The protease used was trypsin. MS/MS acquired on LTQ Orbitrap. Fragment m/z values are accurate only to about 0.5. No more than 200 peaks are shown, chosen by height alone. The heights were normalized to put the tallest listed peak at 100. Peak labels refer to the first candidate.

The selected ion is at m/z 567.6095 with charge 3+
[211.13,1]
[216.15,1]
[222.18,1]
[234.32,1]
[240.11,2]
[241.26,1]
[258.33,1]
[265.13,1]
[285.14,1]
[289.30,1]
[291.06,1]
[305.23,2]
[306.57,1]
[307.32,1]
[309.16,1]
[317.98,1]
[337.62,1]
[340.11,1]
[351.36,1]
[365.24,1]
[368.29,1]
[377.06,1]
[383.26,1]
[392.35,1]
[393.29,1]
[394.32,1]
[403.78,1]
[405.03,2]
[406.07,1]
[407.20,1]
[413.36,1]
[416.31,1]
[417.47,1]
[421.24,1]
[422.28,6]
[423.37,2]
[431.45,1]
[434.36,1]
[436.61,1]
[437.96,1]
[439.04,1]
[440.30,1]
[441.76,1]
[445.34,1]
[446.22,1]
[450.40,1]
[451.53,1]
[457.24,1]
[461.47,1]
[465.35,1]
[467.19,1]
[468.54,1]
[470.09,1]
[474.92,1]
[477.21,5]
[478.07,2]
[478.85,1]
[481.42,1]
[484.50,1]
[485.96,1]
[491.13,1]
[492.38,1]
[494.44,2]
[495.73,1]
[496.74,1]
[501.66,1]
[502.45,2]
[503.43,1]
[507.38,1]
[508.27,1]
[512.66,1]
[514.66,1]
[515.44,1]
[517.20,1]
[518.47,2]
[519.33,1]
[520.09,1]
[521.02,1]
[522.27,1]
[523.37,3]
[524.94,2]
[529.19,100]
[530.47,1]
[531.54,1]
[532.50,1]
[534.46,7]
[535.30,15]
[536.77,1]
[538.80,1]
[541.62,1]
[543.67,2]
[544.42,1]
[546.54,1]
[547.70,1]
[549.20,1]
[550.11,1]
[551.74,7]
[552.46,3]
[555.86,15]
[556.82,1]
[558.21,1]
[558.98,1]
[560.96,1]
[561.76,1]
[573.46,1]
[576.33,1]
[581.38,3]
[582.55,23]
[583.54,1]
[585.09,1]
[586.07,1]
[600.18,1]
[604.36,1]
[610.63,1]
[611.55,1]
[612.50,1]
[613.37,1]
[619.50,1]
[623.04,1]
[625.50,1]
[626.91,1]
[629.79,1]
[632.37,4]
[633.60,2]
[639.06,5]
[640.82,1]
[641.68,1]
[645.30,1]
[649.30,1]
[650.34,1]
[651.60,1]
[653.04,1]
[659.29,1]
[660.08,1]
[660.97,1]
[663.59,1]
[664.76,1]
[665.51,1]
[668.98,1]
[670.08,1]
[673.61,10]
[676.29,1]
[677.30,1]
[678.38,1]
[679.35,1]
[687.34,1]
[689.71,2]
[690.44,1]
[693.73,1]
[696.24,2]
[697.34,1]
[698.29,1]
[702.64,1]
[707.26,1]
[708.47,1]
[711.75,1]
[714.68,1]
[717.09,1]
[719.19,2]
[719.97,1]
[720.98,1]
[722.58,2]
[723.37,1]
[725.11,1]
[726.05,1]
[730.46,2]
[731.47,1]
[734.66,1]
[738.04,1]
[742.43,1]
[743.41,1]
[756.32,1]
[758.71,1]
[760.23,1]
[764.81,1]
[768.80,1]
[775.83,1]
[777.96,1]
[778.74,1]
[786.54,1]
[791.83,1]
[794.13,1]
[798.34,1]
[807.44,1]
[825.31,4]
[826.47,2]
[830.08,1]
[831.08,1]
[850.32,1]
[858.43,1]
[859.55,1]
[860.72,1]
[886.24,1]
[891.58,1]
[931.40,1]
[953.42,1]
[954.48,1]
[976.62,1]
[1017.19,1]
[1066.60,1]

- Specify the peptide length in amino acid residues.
  14 residues long.

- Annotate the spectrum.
  y3	305.23
y8(2+)	477.21
b8-H2O(2+)	494.44
precursor-H3PO4(3+)	535.30
b9-H2O(2+)	551.74
y5	581.38
y10(2+)	582.55
y11(2+)	639.06
y12-H3PO4(2+)	673.61
y12(2+)	722.58
y7	825.31
y7+i	826.47

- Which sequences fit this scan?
  EKS(ph)LPLKEDFEASK, near certain

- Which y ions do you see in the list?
  y3, y5, y7, y8, y10, y11 and y12.

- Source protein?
  THO complex subunit 2 (THO2, F4IAT2), residues 1694 to 1707; it is shared, with other genes numbering 4.

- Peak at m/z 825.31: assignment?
  The signal at m/z 825.31 corresponds to y7, namely the last 7 residues (EDFEASK), charge 1+.